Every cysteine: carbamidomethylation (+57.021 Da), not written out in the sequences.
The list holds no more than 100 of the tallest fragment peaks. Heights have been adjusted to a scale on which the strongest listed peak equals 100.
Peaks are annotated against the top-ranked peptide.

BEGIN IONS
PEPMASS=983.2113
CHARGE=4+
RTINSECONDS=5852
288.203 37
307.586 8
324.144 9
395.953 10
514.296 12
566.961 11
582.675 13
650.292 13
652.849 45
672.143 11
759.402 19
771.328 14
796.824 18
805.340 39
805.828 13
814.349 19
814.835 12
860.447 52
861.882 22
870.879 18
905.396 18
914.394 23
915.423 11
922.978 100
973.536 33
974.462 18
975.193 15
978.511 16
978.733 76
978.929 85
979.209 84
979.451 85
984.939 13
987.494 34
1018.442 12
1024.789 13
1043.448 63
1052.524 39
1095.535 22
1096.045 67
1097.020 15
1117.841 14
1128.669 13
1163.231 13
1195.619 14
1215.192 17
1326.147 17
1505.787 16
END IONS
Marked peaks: y2 (288.203), y4 (514.296), b7-H2O (650.292), y12 2+ (652.849), y7 (759.402), b22 3+ (771.328), b16-H2O 2+ (805.340), b16 2+ (814.349), y8 (860.447), b17-H2O 2+ (861.882), b17 2+ (870.879), b18-H2O 2+ (905.396), b18 2+ (914.394), y18 2+ (922.978), y9 (973.536), y19-H2O 2+ (978.511), b19 2+ (978.929), y19 2+ (987.494), b20 2+ (1043.448), y21 2+ (1095.535), y23 2+ (1195.619), y26 2+ (1326.147), y15 (1505.787)
Best candidate: SGVEAHSHSYSHSSSSLSEEPELSGGPPHITSSAPELR [highly likely, 90%]
Modifications: none
Molecular formula: C165H253N49O63
Calculated mass: 3928.8100 Da
Precursor mass error: +1.6 ppm
Protein: Extended synaptotagmin-1 (ESYT1, Q9BSJ8)
Taxon: Homo sapiens
Neutral mass: 3928.816 Da
Order not shown by the fragments: S1-H12, P21-E22, S24-G26, P27-H29, S32-A34, P35-E36, L37-R38

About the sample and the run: This sample is of Homo sapiens origin. Experimental condition: material: peripheral blood mononuclear cell nuclear extract; treatment: none (nuclear proteome); extract: nuclear extract, FASP digest; method: label-free, SAX fractionation; fraction: SAX pH 5. Fragmentation | HCD.